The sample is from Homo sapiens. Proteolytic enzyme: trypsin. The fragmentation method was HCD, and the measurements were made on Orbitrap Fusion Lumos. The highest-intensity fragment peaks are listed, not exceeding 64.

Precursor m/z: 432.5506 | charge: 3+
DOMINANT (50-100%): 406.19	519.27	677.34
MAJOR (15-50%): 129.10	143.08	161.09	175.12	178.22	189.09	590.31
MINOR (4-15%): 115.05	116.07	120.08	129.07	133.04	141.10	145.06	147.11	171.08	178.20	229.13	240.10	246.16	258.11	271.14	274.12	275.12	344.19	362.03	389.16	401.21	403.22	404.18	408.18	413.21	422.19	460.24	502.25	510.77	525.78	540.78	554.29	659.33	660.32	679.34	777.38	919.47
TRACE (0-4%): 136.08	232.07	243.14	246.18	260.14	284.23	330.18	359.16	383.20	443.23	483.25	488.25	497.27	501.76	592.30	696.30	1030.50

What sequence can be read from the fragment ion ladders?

The uncharged mass of the precursor at m/z 432.5506 (3+) is 1294.630 Da.

The y ions, taken from the C-terminus, build up from water plus a proton (19.018):
y1 175.12: +156.10 = R
y2 246.16: +71.04 = A
y3 406.19: +160.03 = C(+57.02)
y4 519.27: +113.08 = L/I
y5 590.31: +71.04 = A
y6 677.34: +87.03 = S
y? 919.47: +242.13 = perhaps E + L/I, or K + N (order unknown)
Last y ion to whole peptide (MH+): 376.17 = an open gap

From a start of one proton (1.007), the b ions read from the N-terminal end:
b2 189.09: +188.08 = perhaps S + T (order unknown)
b? 777.38: +588.29 = an open gap

b 189.09 plus y 919.47 differs from the neutral mass plus two protons by 188.08 = perhaps S + T (order unknown)

That gives [gap 188.08][gap 188.08][gap 242.13]SALC[Carbamidomethyl]AR; these steps do not settle the rest. L is written for L/I.

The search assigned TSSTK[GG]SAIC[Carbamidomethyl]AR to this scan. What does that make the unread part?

- TS: calculated 188.080, observed 188.08
- ST: calculated 188.080, observed 188.08
- K[GG]: calculated 242.138, observed 242.13
Its calculated mass is 1294.630 Da, and the precursor gives 1294.630.

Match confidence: confident
Fragment annotation:
y_1 +R	175.12
y_2 +A	246.16
y_3 +C[Carbamidomethyl]	406.19
y_4 +I	519.27
y_4++	260.14
y_5 +A	590.31
y_6 +S	677.34
y_7 +K[GG]	919.47
y_7++	460.24
y_8++ +T	510.77
y_9++ +S	554.29
b_2 +TS	189.09
b_7	777.38
y_2-NH3	229.13
y_3-NH3	389.16
y_6-H2O	659.33
y_8-H2O++	501.76
b_2-H2O	171.08
b_3-H2O	258.11
b_4-H2O	359.16
a_2	161.09
internal IC[Carbamidomethyl]	274.12
internal K[GG]S	330.18
internal TK[GG]	344.19
internal K[GG]SA-H2O	383.20
internal K[GG]SA	401.21
imm. C(cam)	133.04